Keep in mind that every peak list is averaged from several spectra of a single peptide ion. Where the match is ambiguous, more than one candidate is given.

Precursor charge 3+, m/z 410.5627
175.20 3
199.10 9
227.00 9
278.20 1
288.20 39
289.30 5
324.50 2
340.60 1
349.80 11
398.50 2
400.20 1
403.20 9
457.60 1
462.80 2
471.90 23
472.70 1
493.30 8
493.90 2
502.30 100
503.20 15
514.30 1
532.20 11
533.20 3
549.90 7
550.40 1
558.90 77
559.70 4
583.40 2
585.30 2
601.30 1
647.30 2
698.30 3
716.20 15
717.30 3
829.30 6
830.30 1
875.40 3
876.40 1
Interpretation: ILKDLDEDIR (prob. 99%)
Modifications: none; Monoisotopic mass: 1228.6663 Da; Matched intensity: 80%; Bonds covered: 8 of 9; Organism: Escherichia coli; Stretches of unproven order: D4-L5
Identified fragments: 175.20 (y1), 288.20 (y2), 403.20 (y3), 532.20 (y4), 647.30 (y5), 875.40 (y7), 502.30 (y8^2), 558.90 (y9^2), 583.40 (b5), 698.30 (b6), 349.80 (b6^2), 471.90 (b8^2), 493.30 (y8-18^2), 549.90 (y9-18^2), 199.10 (a2), 533.20 (y4 M+1), 876.40 (y7 M+1)

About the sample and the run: Organism(s): Escherichia coli. The peptide ions were fragmented by CID. Expect fragment mass errors of up to 0.5 m/z.